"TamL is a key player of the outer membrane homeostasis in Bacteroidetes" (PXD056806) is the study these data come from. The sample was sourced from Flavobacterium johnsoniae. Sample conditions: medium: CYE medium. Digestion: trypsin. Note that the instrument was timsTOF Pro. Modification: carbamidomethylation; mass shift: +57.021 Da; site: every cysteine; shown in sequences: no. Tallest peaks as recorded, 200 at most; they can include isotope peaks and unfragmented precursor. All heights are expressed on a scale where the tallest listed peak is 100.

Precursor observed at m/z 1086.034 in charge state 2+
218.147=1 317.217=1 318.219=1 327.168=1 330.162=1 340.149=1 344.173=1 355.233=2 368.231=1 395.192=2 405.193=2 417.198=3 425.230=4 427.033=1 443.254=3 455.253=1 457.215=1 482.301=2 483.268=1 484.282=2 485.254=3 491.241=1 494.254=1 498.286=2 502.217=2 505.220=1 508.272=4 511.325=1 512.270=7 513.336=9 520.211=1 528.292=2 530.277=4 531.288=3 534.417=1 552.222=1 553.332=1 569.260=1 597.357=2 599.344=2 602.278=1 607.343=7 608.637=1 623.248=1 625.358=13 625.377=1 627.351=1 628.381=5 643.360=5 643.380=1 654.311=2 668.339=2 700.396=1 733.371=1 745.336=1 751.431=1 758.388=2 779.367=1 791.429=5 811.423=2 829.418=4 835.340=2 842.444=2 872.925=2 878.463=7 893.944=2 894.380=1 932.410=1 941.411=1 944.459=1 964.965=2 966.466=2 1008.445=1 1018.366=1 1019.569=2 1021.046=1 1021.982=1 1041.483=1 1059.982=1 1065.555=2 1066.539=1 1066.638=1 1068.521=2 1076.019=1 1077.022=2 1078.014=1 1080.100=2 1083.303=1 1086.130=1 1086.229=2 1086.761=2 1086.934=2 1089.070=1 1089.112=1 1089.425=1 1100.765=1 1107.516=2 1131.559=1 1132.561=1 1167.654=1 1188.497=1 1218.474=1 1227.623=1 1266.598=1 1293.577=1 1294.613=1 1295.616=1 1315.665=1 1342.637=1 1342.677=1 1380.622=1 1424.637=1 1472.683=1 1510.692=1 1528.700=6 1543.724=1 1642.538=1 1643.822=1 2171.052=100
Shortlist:
  IETVSIGEDYWSYDPVVAK	99%
Modified residues: none; Calculated mass: 2170.0470 Da; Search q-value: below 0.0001
Annotated peaks:
y2 +AK	218.147
y3 +V	317.217
y5 +PV	513.336
y7 +YD	791.429
y8 +S	878.463
y10 +YW	1227.623
y11 +D	1342.637
y13 +GE	1528.700
y17^2	964.965
b4	443.254
b5 +S	530.277
b6 +I	643.360
b7 +G	700.396
b8 +E	829.418
b9 +D	944.459
b10 +Y	1107.516
b11 +W	1293.577
b12 +S	1380.622
y13-18	1510.692
b4-18	425.230
b5-18	512.270
b6-18	625.358
b8-18	811.423
precursor-18^2	1077.022
precursor	2171.052
internal ETV	330.162
internal ETVS	417.198